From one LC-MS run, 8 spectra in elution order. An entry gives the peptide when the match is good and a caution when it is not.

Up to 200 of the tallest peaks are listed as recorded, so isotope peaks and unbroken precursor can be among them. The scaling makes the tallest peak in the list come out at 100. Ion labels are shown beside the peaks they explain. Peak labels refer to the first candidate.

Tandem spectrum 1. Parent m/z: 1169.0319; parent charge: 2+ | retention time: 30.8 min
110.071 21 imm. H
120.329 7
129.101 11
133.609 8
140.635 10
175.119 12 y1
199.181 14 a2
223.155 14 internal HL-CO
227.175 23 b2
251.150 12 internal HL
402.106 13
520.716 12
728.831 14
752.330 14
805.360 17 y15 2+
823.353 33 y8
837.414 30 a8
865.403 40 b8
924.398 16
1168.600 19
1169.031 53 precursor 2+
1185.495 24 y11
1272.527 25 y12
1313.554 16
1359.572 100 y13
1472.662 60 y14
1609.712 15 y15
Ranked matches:
- LLEGEDAHLSSSQFS(fo)SGSQSSR	5%
- LLEGEDAHLSSSQFSSGS(fo)QSSR	5%
- LLEGEDAHLSSSQFSS(fo)GSQSSR	5%
- LLEGEDAHLSSSQFSSGSQS(fo)SR	5%

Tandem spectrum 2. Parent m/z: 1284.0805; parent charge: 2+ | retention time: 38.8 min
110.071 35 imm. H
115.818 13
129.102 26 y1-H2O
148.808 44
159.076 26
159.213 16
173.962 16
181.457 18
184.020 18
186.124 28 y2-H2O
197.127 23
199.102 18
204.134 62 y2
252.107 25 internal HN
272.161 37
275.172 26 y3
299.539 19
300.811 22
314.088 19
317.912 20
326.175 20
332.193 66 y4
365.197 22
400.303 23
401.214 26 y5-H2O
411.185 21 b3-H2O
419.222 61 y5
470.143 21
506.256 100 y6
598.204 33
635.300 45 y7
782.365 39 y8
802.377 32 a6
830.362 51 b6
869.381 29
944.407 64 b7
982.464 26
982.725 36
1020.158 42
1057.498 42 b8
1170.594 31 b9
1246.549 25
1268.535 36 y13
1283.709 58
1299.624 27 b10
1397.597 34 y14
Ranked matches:
- EIE(cam)TYHNLLEGGQEDFESSGAGK	40%
- E(cam)IETYHNLLEGGQEDFESSGAGK	25%
- EIETYH(cam)NLLEGGQEDFESSGAGK	5%

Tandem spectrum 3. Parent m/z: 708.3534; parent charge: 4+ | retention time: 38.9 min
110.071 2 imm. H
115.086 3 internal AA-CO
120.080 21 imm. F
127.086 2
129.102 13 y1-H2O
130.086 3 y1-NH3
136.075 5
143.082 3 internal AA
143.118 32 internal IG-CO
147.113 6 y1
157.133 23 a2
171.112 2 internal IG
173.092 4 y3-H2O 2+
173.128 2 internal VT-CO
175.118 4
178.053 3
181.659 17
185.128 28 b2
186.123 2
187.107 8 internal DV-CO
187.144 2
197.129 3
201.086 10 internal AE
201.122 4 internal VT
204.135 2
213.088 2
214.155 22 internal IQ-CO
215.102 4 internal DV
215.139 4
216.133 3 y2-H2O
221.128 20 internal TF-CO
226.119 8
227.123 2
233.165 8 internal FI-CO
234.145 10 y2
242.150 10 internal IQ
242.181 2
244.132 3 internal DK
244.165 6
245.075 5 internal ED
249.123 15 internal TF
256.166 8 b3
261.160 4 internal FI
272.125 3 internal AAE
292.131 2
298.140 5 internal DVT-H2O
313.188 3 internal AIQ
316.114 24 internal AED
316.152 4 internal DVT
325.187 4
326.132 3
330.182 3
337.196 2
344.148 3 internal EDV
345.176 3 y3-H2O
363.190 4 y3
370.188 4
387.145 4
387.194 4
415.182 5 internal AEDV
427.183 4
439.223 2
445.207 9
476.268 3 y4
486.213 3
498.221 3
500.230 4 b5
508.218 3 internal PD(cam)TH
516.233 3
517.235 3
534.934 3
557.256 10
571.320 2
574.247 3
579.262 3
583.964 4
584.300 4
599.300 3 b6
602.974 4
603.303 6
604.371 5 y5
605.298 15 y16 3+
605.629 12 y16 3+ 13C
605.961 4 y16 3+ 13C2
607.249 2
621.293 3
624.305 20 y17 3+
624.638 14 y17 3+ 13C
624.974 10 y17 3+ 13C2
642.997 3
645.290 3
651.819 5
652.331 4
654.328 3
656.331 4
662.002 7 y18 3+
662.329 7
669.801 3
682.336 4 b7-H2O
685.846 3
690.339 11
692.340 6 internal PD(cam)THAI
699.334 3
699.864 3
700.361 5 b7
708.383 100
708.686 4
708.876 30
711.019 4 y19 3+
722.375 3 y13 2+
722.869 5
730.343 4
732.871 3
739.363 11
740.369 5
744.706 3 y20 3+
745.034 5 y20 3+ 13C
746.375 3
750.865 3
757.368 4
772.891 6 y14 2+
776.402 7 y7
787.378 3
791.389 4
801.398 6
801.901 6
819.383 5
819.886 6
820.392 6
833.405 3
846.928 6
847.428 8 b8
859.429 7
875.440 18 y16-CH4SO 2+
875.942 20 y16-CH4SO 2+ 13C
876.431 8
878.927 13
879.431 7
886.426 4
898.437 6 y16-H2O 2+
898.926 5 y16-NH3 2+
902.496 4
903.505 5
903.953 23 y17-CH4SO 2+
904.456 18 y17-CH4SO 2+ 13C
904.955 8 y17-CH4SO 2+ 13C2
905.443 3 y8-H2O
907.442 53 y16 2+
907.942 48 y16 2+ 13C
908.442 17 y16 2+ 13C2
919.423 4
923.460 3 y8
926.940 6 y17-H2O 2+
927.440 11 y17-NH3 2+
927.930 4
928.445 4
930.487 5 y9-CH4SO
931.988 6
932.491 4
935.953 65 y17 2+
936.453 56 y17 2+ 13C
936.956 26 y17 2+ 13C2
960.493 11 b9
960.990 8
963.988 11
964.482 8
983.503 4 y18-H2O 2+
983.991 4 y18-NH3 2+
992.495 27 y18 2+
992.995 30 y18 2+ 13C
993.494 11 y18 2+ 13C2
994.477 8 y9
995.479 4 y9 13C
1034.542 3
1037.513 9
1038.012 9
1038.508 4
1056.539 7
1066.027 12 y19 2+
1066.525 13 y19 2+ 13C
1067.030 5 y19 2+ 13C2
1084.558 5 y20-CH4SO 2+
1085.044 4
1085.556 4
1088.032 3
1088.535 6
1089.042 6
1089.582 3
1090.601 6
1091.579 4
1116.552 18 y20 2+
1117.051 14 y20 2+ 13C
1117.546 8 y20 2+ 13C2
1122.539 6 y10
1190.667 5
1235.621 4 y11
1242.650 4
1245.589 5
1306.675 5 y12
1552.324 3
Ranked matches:
- LAAEDVTFIGPD(cam)THAIQAM(ox)GDKIESK	35%
- LAAEDVTFIGPDTH(cam)AIQAM(ox)GDKIESK	30%

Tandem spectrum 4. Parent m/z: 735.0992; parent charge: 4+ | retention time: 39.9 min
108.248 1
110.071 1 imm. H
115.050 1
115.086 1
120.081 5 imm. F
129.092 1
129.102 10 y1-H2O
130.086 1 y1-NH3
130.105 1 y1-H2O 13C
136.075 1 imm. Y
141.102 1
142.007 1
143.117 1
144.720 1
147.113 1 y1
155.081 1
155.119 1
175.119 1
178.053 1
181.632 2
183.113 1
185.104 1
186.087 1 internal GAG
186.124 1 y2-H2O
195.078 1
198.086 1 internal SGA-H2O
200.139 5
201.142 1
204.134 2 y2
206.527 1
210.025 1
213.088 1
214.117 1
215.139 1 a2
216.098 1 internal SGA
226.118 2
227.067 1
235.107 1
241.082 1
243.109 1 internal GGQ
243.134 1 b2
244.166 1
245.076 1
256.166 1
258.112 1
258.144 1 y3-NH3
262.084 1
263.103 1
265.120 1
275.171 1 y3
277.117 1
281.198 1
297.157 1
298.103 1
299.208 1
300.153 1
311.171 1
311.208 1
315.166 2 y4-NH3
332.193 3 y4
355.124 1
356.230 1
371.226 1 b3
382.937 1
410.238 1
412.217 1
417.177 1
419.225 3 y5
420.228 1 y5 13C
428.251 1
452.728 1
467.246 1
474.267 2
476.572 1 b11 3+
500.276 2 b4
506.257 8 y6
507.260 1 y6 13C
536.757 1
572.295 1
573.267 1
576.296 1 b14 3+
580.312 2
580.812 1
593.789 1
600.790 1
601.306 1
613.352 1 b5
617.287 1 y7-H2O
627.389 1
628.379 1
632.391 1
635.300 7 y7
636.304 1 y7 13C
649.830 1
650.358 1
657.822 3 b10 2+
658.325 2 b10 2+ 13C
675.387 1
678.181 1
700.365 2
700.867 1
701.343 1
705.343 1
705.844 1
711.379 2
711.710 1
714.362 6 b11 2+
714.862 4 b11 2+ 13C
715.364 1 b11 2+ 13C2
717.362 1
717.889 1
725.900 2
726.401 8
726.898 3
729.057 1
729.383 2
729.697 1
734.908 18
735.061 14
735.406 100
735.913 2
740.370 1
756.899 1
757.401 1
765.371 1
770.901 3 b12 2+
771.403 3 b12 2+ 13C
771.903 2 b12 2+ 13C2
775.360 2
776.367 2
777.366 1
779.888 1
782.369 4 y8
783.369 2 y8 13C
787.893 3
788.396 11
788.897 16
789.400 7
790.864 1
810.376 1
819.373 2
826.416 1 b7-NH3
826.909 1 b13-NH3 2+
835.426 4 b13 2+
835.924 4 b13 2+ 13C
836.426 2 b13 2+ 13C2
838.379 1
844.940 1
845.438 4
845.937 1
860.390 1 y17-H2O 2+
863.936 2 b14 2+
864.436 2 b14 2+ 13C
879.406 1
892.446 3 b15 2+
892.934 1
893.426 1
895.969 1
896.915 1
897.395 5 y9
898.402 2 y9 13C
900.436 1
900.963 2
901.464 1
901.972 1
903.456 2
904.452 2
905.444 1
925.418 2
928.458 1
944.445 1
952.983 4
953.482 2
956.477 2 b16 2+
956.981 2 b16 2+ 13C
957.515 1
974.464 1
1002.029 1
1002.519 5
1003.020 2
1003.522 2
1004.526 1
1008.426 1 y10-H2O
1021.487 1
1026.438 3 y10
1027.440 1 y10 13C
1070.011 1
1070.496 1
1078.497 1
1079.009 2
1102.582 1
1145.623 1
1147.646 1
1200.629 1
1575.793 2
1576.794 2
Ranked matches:
- LEKEIETYH(cam)NLLEGGQEDFESSGAGK	50%
- LEKEIE(cam)TYHNLLEGGQEDFESSGAGK	15%

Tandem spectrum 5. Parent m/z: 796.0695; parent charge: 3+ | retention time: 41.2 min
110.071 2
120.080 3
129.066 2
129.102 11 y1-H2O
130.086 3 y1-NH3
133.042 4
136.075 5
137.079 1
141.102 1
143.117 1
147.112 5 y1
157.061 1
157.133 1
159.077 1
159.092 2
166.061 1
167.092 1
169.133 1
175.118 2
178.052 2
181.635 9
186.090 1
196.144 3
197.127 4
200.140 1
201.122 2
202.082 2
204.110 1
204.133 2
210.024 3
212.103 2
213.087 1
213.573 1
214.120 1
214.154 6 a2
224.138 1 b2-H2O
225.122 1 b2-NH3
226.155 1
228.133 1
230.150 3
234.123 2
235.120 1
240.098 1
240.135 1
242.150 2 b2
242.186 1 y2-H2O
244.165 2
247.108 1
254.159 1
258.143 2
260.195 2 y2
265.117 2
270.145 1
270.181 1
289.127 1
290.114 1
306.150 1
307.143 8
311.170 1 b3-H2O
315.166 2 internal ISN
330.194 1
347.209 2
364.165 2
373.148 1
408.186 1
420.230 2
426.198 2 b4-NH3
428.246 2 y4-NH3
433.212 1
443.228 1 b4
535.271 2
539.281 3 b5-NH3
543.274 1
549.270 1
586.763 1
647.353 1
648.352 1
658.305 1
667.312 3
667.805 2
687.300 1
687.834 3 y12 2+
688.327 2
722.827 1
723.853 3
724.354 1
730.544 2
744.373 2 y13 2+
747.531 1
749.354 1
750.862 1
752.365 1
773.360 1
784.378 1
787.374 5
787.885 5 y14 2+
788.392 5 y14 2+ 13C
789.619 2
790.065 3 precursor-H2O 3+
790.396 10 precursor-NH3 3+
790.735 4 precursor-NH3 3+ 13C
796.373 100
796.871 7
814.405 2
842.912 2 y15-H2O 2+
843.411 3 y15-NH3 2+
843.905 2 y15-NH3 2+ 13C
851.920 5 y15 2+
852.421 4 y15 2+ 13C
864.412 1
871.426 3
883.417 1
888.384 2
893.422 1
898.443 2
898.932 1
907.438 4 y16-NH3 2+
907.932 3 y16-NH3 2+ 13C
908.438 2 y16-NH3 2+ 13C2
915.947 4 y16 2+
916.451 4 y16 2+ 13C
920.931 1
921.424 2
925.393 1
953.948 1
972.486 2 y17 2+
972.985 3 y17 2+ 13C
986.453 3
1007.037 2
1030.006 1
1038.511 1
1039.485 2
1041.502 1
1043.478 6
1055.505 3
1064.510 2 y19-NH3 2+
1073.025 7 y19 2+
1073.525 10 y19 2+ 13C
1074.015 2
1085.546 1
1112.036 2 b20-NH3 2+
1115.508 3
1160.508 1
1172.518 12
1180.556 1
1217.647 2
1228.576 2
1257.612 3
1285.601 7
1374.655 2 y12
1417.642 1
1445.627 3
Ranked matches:
- QISNLQQSISDAEQRGE(cam)NALK	15%
- QISNLQQSISDAE(cam)QRGENALK	10%
- QISNLQQSISD(cam)AEQRGENALK	10%

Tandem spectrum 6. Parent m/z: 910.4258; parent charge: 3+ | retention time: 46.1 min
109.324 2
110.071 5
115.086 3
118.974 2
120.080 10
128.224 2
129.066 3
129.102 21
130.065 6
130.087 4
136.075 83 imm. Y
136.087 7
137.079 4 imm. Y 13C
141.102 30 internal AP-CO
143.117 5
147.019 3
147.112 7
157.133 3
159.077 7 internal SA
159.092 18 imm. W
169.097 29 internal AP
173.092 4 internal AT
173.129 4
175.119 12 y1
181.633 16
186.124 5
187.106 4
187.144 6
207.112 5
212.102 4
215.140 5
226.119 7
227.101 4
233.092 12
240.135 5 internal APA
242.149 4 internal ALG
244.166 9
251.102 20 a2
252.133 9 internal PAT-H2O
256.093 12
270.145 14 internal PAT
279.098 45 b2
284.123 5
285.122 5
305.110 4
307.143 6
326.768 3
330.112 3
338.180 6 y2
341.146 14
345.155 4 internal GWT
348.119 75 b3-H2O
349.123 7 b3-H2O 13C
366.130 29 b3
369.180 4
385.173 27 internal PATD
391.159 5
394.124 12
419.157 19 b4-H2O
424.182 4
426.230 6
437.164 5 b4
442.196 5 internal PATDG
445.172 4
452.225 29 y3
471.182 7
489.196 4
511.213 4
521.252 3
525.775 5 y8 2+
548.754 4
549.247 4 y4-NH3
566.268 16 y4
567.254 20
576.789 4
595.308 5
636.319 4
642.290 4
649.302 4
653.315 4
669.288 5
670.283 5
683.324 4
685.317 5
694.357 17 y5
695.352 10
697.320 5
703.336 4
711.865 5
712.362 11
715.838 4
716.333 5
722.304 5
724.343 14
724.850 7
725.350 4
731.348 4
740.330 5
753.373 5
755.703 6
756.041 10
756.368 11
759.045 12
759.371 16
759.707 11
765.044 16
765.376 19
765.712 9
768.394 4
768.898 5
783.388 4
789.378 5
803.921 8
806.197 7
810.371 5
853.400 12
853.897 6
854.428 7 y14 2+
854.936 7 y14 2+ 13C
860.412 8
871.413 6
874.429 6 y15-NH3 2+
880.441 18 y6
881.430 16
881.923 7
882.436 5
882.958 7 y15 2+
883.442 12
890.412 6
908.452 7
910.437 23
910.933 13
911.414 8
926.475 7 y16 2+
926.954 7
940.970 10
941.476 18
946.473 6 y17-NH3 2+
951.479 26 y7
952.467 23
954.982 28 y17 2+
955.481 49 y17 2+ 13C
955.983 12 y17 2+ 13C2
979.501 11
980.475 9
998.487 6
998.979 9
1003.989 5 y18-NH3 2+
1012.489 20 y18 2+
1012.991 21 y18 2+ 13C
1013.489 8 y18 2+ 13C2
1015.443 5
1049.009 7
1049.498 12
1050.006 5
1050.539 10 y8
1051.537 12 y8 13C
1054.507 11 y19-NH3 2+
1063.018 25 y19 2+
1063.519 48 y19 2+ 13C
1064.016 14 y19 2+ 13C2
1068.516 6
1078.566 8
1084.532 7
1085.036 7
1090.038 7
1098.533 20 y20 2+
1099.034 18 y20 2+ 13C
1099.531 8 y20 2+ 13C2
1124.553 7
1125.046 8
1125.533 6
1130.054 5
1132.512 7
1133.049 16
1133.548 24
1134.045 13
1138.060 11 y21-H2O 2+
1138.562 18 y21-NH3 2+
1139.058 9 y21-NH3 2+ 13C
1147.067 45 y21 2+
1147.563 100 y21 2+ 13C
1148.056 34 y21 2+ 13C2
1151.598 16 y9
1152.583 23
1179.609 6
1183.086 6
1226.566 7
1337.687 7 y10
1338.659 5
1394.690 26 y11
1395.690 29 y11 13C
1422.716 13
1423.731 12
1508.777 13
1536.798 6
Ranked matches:
- YDSAPATDGSGT(fo)ALGWTVAWKNNYR	65%
- YDSAPATDGS(fo)GTALGWTVAWKNNYR	10%

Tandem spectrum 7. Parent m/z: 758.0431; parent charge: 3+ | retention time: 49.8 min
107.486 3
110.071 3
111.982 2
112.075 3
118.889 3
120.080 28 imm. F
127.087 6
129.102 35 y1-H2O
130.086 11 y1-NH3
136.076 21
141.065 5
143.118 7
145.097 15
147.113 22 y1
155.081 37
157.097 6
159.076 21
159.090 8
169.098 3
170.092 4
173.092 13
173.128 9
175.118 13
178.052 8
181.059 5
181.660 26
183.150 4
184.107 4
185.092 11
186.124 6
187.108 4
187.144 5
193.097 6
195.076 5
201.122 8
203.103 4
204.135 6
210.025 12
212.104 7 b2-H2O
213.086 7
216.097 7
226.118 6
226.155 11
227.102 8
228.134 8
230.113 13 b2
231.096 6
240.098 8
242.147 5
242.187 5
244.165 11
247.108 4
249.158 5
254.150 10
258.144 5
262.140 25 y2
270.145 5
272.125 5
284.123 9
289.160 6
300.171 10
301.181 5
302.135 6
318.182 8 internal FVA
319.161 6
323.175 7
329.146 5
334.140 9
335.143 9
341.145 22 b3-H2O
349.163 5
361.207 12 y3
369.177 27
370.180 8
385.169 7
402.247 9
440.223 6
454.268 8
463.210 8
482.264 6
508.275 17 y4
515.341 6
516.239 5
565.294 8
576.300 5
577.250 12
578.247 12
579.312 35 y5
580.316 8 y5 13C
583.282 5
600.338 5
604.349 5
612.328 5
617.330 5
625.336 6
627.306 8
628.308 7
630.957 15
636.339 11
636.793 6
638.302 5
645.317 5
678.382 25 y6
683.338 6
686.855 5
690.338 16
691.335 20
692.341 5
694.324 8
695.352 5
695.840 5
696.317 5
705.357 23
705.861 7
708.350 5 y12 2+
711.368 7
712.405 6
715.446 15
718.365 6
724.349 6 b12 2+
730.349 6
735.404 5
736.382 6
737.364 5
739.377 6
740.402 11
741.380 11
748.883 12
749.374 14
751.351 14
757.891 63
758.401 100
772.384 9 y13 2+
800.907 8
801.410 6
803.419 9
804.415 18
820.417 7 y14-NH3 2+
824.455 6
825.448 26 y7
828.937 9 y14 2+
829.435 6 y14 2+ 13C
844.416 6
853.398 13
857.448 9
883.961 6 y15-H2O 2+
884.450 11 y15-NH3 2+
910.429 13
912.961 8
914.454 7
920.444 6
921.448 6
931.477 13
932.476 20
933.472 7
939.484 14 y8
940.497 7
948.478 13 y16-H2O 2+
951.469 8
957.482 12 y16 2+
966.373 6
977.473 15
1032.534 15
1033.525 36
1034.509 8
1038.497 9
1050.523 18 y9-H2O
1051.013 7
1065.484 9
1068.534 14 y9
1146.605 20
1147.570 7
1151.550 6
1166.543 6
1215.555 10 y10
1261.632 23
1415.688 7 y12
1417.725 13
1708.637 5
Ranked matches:
- (cam)-ATEEQLKTVM(ox)ENFVAFVDK	50%
- ATE(cam)EQLKTVM(ox)ENFVAFVDK	20%

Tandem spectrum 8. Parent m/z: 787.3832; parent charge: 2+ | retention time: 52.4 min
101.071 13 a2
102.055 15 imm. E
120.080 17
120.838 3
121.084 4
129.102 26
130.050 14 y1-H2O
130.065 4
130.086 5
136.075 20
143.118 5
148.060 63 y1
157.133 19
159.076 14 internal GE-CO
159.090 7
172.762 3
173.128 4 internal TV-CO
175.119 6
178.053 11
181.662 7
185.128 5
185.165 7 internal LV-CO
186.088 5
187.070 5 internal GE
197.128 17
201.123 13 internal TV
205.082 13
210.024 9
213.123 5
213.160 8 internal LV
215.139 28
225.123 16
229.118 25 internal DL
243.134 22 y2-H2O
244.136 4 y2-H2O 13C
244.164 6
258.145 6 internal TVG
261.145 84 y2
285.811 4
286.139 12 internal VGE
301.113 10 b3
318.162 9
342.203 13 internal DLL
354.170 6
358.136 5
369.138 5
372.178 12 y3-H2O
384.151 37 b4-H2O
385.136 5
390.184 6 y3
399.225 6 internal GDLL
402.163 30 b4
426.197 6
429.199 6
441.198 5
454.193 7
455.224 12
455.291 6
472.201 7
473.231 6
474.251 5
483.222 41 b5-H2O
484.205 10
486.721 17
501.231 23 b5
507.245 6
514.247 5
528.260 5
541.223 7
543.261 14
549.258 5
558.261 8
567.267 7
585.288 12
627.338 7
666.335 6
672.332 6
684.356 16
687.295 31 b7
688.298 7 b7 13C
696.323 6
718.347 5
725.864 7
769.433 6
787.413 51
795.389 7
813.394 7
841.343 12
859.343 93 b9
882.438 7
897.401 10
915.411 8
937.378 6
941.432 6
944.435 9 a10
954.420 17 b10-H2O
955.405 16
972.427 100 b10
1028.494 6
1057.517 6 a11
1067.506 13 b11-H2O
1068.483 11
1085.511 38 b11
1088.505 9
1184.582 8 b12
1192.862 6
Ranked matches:
- AGD(cam)TVGEGDLLVELE	35%
- (cam)-AGDTVGEGDLLVELE	25%

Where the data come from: The sample was prepared from Mus musculus. Enzyme used for proteolysis: trypsin. The instrument was Orbitrap Eclipse, and the fragmentation method was HCD.